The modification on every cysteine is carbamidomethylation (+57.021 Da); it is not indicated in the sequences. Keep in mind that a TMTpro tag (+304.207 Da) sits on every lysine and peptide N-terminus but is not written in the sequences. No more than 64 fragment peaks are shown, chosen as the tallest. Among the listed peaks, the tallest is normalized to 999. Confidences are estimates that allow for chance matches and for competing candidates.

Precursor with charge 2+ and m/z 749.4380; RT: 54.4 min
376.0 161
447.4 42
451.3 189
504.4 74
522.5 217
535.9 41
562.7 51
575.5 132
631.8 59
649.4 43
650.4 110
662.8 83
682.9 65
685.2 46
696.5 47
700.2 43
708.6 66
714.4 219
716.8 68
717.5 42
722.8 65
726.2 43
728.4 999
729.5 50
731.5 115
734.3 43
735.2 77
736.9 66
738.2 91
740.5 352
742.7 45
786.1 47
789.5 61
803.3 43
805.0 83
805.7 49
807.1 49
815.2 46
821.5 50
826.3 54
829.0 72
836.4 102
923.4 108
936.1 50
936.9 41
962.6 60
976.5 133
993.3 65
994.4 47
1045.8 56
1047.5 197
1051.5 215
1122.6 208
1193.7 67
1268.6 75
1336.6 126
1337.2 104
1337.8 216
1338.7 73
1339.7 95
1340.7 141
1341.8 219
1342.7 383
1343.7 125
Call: AAGASWQAK
Confidence: high
Could also be: none
Formula: C55[13C]14H110N14[15N]4O18
Intensity explained: 30%
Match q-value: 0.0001
Protein match: Retinal-specific phospholipid-transporting ATPase ABCA4 (Abca4, O35600)
Order not fixed by the main ion series: G3-A4
Peak assignments:
mz,ion
451.3,y1
522.5,y2
650.4,y3
836.4,y4
923.4,y5
1051.5,y7
1122.6,y8
376.0,b1
447.4,b2
575.5,b4
976.5,b7
1047.5,b8
740.5,p-H2O^2

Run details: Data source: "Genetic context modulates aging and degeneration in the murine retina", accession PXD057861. Sample species: Mus musculus. The sample: material: retina; mixed conditions: nine mouse strains at 4, 12 and 18 months, both sexes, plus pooled carrier channel. Proteins were proteolysed with trypsin. Spectra were recorded on Orbitrap Eclipse using CID fragmentation. Fragment m/z values are accurate only to about 0.5.